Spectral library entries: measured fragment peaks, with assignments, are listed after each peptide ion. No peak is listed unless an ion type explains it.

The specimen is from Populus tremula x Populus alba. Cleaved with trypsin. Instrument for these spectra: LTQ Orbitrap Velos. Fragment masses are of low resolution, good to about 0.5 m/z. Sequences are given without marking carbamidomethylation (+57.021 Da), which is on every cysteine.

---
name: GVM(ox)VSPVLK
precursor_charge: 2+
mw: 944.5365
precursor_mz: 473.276
mz: [304.1,375.1,395.3,403.1,456.4,464.1,543.4,544.4,642.5,643.5,789.5,790.5,799.5,800.6]
int: [110,21,999,54,91,134,136,22,185,74,72,35,37,12]
assignment: ["b3","a4","y7^2","b4","y4","precursor-H2O^2","y5","y5 isotope","y6","y6 isotope","y7","y7 isotope","b8","b8 isotope"]
Certainty: near certain